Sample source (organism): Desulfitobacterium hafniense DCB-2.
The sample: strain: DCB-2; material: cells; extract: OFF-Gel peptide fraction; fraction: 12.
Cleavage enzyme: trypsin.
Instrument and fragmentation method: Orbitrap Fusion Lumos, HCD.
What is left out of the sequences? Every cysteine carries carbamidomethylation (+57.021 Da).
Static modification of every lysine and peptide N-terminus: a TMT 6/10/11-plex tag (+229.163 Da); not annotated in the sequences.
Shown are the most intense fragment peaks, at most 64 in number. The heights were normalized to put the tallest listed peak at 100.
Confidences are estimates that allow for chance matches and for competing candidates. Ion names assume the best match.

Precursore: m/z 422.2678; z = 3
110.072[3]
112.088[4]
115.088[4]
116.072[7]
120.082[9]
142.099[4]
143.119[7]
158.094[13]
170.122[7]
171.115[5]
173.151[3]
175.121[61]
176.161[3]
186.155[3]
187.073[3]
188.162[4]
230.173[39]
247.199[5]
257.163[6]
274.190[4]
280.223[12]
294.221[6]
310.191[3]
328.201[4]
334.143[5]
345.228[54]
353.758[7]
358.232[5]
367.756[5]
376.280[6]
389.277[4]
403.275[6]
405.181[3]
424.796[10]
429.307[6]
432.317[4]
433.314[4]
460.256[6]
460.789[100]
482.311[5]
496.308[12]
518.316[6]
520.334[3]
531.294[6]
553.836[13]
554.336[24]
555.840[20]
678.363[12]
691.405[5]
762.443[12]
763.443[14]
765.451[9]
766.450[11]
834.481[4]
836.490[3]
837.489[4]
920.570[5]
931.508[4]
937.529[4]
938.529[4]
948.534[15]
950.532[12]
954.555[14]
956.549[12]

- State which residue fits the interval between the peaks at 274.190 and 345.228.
  A gap of 71.038 fits alanine (A), residue mass 71.037.

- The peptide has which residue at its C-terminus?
  Arginine [R].

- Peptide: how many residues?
  The peptide is 7 residues long.

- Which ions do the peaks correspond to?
  y1: 175.121
y2: 274.190
y3: 345.228
y4: 460.256
y5: 531.294
y6: 678.363
b1^2+: 294.221
b2^2+: 367.756
b3^2+: 403.275
b4: 920.570
b4^2+: 460.789
b5^2+: 496.308
y1-NH3: 158.094
y2-NH3: 257.163
y3-NH3: 328.201
int AV-CO: 143.119
int AV: 171.115
int AD: 187.073
int FAD: 334.143
int FADA: 405.181
imm R-NH3: 112.088
imm F: 120.082
tag ion: 230.173

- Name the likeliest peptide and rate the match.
  KFADAVR (confidence 99%)

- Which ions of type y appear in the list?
  y1, y2, y3, y4, y5 and y6.

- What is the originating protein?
  Cobalamin B12-binding domain protein (Dhaf_4321, B8FUQ6), residues 129 to 135.